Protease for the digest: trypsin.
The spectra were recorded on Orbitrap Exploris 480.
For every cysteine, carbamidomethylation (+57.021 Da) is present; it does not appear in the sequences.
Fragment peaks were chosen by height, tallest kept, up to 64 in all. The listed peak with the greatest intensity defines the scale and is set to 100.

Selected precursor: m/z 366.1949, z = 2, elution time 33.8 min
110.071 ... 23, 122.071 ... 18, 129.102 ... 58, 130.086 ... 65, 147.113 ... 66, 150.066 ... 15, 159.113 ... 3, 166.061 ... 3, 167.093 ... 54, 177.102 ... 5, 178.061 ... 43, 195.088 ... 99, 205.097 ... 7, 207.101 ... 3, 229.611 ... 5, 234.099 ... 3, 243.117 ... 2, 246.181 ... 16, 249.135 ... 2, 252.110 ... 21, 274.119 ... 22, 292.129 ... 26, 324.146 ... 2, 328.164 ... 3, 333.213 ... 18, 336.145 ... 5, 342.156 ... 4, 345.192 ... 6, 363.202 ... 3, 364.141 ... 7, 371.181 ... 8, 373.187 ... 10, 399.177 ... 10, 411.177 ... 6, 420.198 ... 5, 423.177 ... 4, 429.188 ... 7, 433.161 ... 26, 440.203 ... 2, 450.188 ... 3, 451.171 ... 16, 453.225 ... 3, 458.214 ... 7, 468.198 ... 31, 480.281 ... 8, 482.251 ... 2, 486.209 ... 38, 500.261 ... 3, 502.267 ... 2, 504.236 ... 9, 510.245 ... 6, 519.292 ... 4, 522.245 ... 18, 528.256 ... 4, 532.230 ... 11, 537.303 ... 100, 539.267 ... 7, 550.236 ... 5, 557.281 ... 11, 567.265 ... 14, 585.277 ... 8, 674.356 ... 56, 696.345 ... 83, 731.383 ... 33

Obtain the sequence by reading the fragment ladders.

Neutral mass 730.375 Da (precursor m/z 366.1949, 2+).

y ladder, starting at 19.018 for water plus a proton, read from the C-terminus:
y1 147.113: +128.095 = K
y2 246.181: +99.068 = V
y3 333.213: +87.032 = S
y4 480.281: +147.068 = F
y5 537.303: +57.022 = G
y6 674.356: +137.053 = H
Step from the last y ion to MH+: 57.03 = G

Beginning at a proton (1.007), read the b ions from the N-terminus:
b2 195.088: +194.081 = a gap consistent with G + H
b3 252.110: +57.022 = G
b4 399.177: +147.067 = F
b5 486.209: +87.032 = S
b6 585.277: +99.068 = V
Subtract the last b ion from the whole peptide (MH+, less water): 128.09 = K

The match is GHGFSVK (calculated mass 730.376 Da).

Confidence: 99%
Identified fragments:
* 537.303 = y5+
* 195.088 = b2+
* 147.113 = y1+
* 130.086 = y1-NH3+
* 129.102 = y1-H2O+
* 674.356 = y6+
* 167.093 = a2+
* 486.209 = b5+
* 731.383 = p+
* 468.198 = b5-H2O+
* 292.129 = int. GFS
* 110.071 = imm. H
* 274.119 = int. GFS-H2O
* 252.110 = b3+
* 333.213 = y3+
* 246.181 = y2+
* 567.265 = b6-H2O+
* 557.281 = a6+
* 399.177 = b4+
* 480.281 = y4+
* 371.181 = a4+
* 585.277 = b6+
* 458.214 = a5+
* 429.188 = int. HGFS
* 205.097 = int. GF
* 177.102 = int. GF-CO
* 519.292 = y5-H2O+
* 342.156 = int. HGF
* 234.099 = b3-H2O+